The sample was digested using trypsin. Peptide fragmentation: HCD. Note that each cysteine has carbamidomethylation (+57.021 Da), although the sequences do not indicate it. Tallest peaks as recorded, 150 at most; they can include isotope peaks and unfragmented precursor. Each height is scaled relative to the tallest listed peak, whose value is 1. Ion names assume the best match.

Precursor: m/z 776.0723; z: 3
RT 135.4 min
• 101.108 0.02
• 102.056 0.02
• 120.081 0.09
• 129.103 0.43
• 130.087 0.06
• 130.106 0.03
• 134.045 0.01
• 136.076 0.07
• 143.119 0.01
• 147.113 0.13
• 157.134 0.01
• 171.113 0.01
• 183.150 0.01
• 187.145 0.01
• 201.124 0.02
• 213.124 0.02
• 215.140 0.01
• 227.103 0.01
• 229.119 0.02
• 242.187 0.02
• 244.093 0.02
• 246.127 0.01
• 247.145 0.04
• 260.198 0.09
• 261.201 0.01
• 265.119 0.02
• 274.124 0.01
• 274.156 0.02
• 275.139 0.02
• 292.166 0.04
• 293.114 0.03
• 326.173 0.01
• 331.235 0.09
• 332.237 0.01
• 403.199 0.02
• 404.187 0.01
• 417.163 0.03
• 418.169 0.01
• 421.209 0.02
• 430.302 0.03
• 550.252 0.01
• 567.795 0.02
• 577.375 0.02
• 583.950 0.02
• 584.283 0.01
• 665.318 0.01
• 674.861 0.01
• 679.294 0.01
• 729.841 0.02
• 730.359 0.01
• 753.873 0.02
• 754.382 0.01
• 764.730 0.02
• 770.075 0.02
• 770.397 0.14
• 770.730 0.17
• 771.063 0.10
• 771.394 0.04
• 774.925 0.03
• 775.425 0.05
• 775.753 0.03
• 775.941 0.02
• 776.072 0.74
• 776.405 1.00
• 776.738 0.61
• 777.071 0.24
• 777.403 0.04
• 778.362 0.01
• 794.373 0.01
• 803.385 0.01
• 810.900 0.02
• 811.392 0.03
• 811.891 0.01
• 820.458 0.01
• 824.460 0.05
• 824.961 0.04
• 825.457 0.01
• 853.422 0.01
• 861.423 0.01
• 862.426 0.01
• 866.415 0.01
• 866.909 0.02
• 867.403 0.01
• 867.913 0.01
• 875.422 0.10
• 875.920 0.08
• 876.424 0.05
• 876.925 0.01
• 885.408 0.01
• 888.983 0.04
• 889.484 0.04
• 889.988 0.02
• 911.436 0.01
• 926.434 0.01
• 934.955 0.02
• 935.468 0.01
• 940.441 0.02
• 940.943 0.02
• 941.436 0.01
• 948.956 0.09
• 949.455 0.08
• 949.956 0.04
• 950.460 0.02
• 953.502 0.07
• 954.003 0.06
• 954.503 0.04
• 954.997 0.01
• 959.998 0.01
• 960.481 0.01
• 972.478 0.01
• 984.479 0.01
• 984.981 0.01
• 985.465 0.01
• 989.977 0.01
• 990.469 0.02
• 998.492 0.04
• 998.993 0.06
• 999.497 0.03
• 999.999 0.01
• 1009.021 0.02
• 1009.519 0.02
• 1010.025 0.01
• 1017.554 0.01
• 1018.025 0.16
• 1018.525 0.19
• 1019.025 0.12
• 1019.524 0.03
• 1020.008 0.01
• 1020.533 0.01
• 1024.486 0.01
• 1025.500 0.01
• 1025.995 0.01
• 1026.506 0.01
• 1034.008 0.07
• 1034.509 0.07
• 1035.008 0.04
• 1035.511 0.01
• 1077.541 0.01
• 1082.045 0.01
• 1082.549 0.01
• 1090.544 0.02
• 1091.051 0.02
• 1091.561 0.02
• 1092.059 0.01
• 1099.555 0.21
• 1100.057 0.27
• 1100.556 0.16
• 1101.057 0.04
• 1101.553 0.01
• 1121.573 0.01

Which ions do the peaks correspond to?
  147.113 y1 +K
  260.198 y2 +L
  331.235 y3 +A
  430.302 y4 +V
  577.375 y5 +F
  820.458 y7 +NE
  674.861 y12^2
  824.460 y15^2 +VSL
  888.983 y16^2 +E
  953.502 y17^2 +E
  1018.025 y18^2 +E
  1099.555 y19^2 +Y
  292.166 b2 +KY
  421.209 b3 +E
  550.252 b4 +E
  679.294 b5 +E
  778.362 b6 +V
  567.795 b9^2 +SLR
  753.873 b13^2
  810.900 b14^2 +N
  875.422 b15^2 +E
  948.956 b16^2 +F
  998.492 b17^2 +V
  1034.008 b18^2 +A
  1090.544 b19^2 +L
  129.103 y1-H2O
  130.087 y1-NH3
  242.187 y2-H2O
  1009.021 y18-H2O^2
  274.156 b2-H2O
  275.139 b2-NH3
  403.199 b3-H2O
  404.187 b3-NH3
  866.415 b15-H2O^2
  866.909 b15-NH3^2
  940.441 b16-NH3^2
  989.977 b17-NH3^2
  1025.500 b18-NH3^2
  1082.045 b19-NH3^2
  101.108 a1
  770.075 prec-H2O^3
  770.397 prec-NH3^3
  776.072 prec^3
  143.119 internal VA-CO
  171.113 internal VA
  201.124 internal SL
  229.119 internal EV
  244.093 internal EN
  247.145 internal FV
  265.119 internal YE-CO
  293.114 internal YE
  102.056 imm E
  120.081 imm F
  136.076 imm Y
  130.106 y1-H2O M+1
  261.201 y2 M+1
  332.237 y3 M+1
  754.382 b13^2 M+1
  770.730 prec-NH3^3 M+1
  771.063 prec-NH3^3 M+2
  771.394 prec-NH3^3 M+3
  776.405 prec^3 M+1
  776.738 prec^3 M+2
  777.071 prec^3 M+3
  824.961 y15^2 M+1
  825.457 y15^2 M+2
  867.403 b15-NH3^2 M+1
  867.913 b15-NH3^2 M+2
  875.920 b15^2 M+1
  876.424 b15^2 M+2
  876.925 b15^2 M+3
  889.484 y16^2 M+1
  889.988 y16^2 M+2
  940.943 b16-NH3^2 M+1
  949.455 b16^2 M+1
  949.956 b16^2 M+2
  950.460 b16^2 M+3
  954.003 y17^2 M+1
  954.503 y17^2 M+2
  954.997 y17^2 M+3
  998.993 b17^2 M+1
  999.497 b17^2 M+2
  999.999 b17^2 M+3
  1009.519 y18-H2O^2 M+1
  1010.025 y18-H2O^2 M+2
  1018.525 y18^2 M+1
  1019.025 y18^2 M+2
  1019.524 y18^2 M+3
  1025.995 b18-NH3^2 M+1
  1026.506 b18-NH3^2 M+2
  1034.509 b18^2 M+1
  1035.008 b18^2 M+2
  1035.511 b18^2 M+3
  1082.549 b19-NH3^2 M+1
  1091.051 b19^2 M+1
  1091.561 b19^2 M+2
  1092.059 b19^2 M+3
  1100.057 y19^2 M+1
  1100.556 y19^2 M+2
  1101.057 y19^2 M+3

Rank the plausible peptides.
1. KYEEEVSLRATAENEFVALK | firm

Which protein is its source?
Keratin, type II cuticular Hb6 (KRT86, O43790), residues 193 to 212; it is shared, with other genes numbering 1.

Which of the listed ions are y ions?
y1, y2, y3, y4, y5, y7, y12, y15, y16, y17, y18 and y19.

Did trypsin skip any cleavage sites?
2, after K1 and R9.

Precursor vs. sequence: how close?
The calculated m/z comes out at 776.0690, for an error of +4.2 ppm.